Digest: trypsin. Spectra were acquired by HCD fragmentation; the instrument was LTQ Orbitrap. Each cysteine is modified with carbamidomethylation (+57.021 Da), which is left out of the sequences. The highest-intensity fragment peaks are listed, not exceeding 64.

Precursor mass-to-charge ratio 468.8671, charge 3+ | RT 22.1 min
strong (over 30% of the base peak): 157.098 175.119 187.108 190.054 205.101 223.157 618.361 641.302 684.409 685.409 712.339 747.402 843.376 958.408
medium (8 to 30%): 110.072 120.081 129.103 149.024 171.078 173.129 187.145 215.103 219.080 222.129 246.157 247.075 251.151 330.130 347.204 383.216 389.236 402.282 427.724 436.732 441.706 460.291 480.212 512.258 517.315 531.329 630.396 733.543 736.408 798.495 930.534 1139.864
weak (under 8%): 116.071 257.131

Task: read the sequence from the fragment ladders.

The precursor at m/z 468.8671, charge 3+, has a neutral mass of 1403.579 Da.

In the y series, reading runs from the C-terminus and begins at water plus a proton (19.018):
y1 175.119: +156.101 = R
y2 246.157: +71.038 = A
y3 383.216: +137.059 = H
y4 512.258: +129.042 = E
y5 641.302: +129.044 = E
y6 712.339: +71.037 = A
y7 843.376: +131.037 = M
y8 958.408: +115.032 = D
Beyond the last y ion, up to the whole peptide (MH+): 446.18 = residues not identified by this step

Result: [gap 446.18]DMAEEHAR, incomplete where a mass is shown.

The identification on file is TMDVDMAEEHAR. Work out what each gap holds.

The gap of 446.18 is TMDV, calculated 446.184.
Whole peptide: calculated 1403.581 Da, measured 1403.579.

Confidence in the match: 99%
Fragment matches:
ion	m/z
imm. H	110.07
y(1)	175.12
a(2)	205.10
y(2)	246.16
internal-DVD	330.13
y(3)	383.22
y(4)	512.26
y(5)	641.30
y(6)	712.34
y(7)	843.38
y(8)	958.41